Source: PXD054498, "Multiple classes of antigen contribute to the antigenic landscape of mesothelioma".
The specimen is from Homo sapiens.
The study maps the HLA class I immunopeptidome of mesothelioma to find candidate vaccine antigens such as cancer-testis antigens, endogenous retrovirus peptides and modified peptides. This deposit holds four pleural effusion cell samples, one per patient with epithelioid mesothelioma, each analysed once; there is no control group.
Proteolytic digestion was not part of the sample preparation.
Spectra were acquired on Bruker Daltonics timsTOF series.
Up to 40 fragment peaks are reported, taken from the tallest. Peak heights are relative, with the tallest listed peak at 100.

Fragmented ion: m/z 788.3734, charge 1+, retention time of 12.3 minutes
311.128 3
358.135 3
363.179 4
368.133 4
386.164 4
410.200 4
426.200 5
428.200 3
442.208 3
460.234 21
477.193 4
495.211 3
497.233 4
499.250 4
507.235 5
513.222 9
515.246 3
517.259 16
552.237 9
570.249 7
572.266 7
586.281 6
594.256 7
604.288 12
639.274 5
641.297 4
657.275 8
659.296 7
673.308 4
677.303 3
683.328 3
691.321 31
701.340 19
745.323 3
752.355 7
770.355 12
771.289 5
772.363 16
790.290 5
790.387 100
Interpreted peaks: 311.128 b4-H2O; 363.179 y4; 426.200 b5; 460.234 y5; 495.211 b6-H2O; 499.250 y6-H2O; 513.222 b6; 517.259 y6; 552.237 b7-H2O; 570.249 b7; 586.281 y7-H2O; 604.288 y7; 639.274 b8-H2O; 657.275 b8; 683.328 y8-H2O; 701.340 y8; 770.355 precursor-H2O
Top hit: SPSGPSGSL
Match probability: 99%
Next best: none
Modifications: none; Chemical formula: C32H53N9O14; Calculated mass: 787.3712 Da; Error: -6.4 ppm; Share of listed intensity explained: 38%; Backbone bonds with an ion: 8 of 8; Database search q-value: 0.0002; Protein match: Tripartite motif-containing protein 29 (TRIM29, Q14134); Measured neutral mass: 787.366 Da